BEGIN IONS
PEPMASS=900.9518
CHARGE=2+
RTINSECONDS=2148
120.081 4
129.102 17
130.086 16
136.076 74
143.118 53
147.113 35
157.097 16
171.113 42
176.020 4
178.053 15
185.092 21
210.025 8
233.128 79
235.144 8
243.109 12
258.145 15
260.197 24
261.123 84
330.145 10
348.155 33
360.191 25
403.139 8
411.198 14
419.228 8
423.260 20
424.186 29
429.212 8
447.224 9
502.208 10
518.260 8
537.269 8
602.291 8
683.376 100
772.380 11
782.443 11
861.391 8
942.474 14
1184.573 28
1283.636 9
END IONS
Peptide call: AVSPYVNQC[Carbamidomethyl]VPYYLK
Assignment confidence: 99%
Modified residues: carbamidomethylation on C9 | Formula: C84H125N19O23S | Calculated monoisotopic mass: 1799.8916 Da | Mass error: -1.4 ppm | Matched intensity: 91% | Bond coverage: 10 of 14 | Observed mass: 1799.889 Da | Order not shown by the fragments: A1-V2, P4-Y5, N7-Q8, P11-Y12
Peaks accounted for:
683.376,y5
261.123,int PY
233.128,int PY-CO
136.076,Imm-Y
143.118,a2
171.113,b2
147.113,y1
348.155,int SPY
424.186,int PYY
1184.573,y9
360.191,int PYV
260.197,y2
185.092,int SP
423.260,y3
129.102,y1-H2O
157.097,int SP-CO
130.086,y1-NH3
258.145,b3
942.474,y7
243.109,int NQ
772.380,y12²⁺
782.443,y6
330.145,int SPY-H2O
502.208,int VNQC[Carbamidomethyl]
447.224,int VSPY
1283.636,y10
537.269,int PYYL
403.139,int NQC[Carbamidomethyl]
518.260,b5
602.291,int PYVNQ

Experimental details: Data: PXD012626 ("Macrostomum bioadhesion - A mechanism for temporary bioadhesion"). Sampled organism(s): Macrostomum lignano. Sample conditions: strain: DV1; material: adhesive footprints. Enzyme used for proteolysis: trypsin. Fragmentation: HCD; instrument: Q Exactive.